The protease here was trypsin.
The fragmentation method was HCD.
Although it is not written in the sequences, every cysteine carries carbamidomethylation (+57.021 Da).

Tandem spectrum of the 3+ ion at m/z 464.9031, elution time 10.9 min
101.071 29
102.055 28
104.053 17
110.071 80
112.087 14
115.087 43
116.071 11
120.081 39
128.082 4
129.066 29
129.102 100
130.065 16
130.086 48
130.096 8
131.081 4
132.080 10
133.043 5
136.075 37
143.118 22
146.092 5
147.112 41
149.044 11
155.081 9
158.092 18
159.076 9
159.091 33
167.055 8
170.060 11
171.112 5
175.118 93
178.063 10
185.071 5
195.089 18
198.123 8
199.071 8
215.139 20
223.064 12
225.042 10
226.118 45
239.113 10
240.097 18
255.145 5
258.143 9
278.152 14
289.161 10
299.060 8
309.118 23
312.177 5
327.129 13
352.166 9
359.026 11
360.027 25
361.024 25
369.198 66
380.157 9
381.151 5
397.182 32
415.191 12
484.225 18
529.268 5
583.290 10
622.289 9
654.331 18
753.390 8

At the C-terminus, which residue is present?
It is arginine (R).

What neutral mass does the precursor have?
(m/z − 1.00728) × 3 = 1391.687 Da.

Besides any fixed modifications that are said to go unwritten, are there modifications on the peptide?
Affirmative: deamidation on N10.

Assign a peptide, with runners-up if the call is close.
QQSAPQVAVN(deam)GHR
Match confidence: secure, 99%
Alternatives: none

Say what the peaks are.
y1 175.118; y2 312.177; y3 369.198; y4 484.225; y5 583.290; y6 654.331; y7 753.390; b4 415.191; y1-NH3 158.092; b2-H2O 239.113; b2-NH3 240.097; b3-NH3 327.129; b4-H2O 397.182; b6-H2O 622.289; a1 101.071; imm. H 110.071; imm. R-NH3 112.087

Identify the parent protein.
Epidermal growth factor receptor kinase substrate 8-like protein 1 (EPS8L1, Q8TE68), residues 452 to 464.

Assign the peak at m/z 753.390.
Assignment for m/z 753.390: y7, i.e. the last 7 residues (VAVNGHR), charge 1+.